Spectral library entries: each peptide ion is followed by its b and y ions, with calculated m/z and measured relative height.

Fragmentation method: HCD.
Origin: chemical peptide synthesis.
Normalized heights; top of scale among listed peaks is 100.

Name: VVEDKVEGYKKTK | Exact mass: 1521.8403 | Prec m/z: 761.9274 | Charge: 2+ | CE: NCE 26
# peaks
- moz:199.144, i:40, label:b2
- moz:248.160, i:47, label:y2
- moz:376.255, i:41, label:y3
- moz:443.214, i:42, label:b4
- moz:504.350, i:22, label:y4
- moz:598.338, i:76, label:y10++
- moz:638.351, i:40, label:b11++
- moz:662.859, i:100, label:y11++
- moz:670.377, i:33, label:b6
- moz:688.875, i:83, label:b12++
- moz:712.393, i:41, label:y12++
- moz:724.435, i:61, label:y6
- moz:799.420, i:26, label:b7
- moz:853.478, i:49, label:y7
- moz:952.546, i:44, label:y8
- moz:1019.504, i:27, label:b9
- moz:1147.599, i:28, label:b10
- moz:1275.694, i:34, label:b11
- moz:1324.711, i:52, label:y11

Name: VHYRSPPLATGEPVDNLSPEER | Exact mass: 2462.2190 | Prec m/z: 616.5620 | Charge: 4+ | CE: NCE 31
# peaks
- moz:175.119, i:8, label:y1
- moz:237.135, i:13, label:b2
- moz:265.632, i:13, label:y4++
- moz:304.162, i:12, label:y2
- moz:309.148, i:4, label:y5++
- moz:370.696, i:4, label:b6++
- moz:400.198, i:2, label:b3
- moz:419.222, i:8, label:b7++
- moz:433.204, i:5, label:y3
- moz:469.246, i:2, label:b13+++
- moz:475.764, i:7, label:b8++
- moz:511.283, i:13, label:b9++
- moz:530.257, i:55, label:y4
- moz:556.299, i:3, label:b4
- moz:561.806, i:9, label:b10++
- moz:578.286, i:2, label:y10++
- moz:590.317, i:14, label:b11++
- moz:617.289, i:100, label:y5
- moz:643.331, i:5, label:b5
- moz:654.838, i:50, label:b12++
- moz:703.365, i:8, label:b13++
- moz:730.373, i:10, label:y6
- moz:740.384, i:2, label:b6
- moz:752.899, i:5, label:b14++
- moz:810.412, i:11, label:b15++
- moz:844.416, i:8, label:y7
- moz:867.434, i:8, label:b16++
- moz:950.521, i:7, label:b8
- moz:959.443, i:15, label:y8
- moz:1021.558, i:9, label:b9
- moz:1122.605, i:3, label:b10
- moz:1179.627, i:2, label:b11
- moz:1308.670, i:12, label:b12

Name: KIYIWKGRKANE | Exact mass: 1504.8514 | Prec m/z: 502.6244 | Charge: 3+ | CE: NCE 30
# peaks
- moz:148.060, i:13, label:y1
- moz:242.186, i:4, label:b2
- moz:262.103, i:2, label:y2
- moz:337.683, i:2, label:y6++
- moz:401.730, i:3, label:y7++
- moz:494.770, i:18, label:y8++
- moz:518.334, i:2, label:b4
- moz:551.312, i:18, label:y9++
- moz:617.337, i:1, label:y5
- moz:622.885, i:2, label:b10++
- moz:632.844, i:100, label:y10++
- moz:674.358, i:15, label:y6
- moz:679.906, i:4, label:b11++
- moz:689.385, i:69, label:y11++
- moz:704.413, i:1, label:b5
- moz:802.453, i:8, label:y7
- moz:988.532, i:7, label:y8
- moz:1101.616, i:1, label:y9

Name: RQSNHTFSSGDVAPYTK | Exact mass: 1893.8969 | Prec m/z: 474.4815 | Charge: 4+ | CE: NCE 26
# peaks
- moz:147.113, i:2, label:y1
- moz:248.160, i:8, label:y2
- moz:254.642, i:14, label:y4++
- moz:290.160, i:4, label:y5++
- moz:362.678, i:2, label:b6++
- moz:411.224, i:5, label:y3
- moz:436.212, i:3, label:b7++
- moz:479.728, i:4, label:b8++
- moz:508.277, i:45, label:y4
- moz:523.244, i:2, label:b9++
- moz:551.755, i:5, label:b10++
- moz:579.314, i:14, label:y5
- moz:609.268, i:100, label:b11++
- moz:623.301, i:2, label:b5
- moz:658.803, i:24, label:b12++
- moz:678.382, i:2, label:y6
- moz:694.321, i:3, label:b13++
- moz:724.349, i:2, label:b6
- moz:871.417, i:1, label:b7